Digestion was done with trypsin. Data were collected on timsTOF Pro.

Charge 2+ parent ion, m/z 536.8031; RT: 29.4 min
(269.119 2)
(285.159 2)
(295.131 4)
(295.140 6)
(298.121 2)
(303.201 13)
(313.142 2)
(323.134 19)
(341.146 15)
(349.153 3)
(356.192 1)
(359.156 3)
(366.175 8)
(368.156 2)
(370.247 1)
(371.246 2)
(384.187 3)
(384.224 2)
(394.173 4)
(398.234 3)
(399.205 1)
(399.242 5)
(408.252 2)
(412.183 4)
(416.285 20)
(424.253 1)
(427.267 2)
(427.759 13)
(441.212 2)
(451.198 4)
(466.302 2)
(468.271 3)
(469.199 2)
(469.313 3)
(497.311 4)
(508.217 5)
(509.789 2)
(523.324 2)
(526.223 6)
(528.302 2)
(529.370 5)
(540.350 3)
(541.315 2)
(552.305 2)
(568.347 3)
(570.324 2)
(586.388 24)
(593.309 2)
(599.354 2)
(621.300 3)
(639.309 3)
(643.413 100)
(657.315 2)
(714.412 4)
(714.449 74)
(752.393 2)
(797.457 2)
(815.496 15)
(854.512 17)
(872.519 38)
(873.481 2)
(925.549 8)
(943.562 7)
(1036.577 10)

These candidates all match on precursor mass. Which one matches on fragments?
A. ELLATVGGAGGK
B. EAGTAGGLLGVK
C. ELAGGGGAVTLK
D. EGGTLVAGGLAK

Answer: B

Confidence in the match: secure
Annotation:
- y3, 303.201
- y4, 416.285
- y5, 529.370
- y6, 586.388
- y7, 643.413
- y8, 714.449
- y9, 815.496
- y9++, 408.252
- y10, 872.519
- y11, 943.562
- b4, 359.156
- b8, 657.315
- y10-H2O, 854.512
- y10-H2O++, 427.759
- y11-H2O, 925.549
- b4-H2O, 341.146
- b5-H2O, 412.183
- b6-H2O, 469.199
- b7-H2O, 526.223
- b8-H2O, 639.309
- b9-H2O, 752.393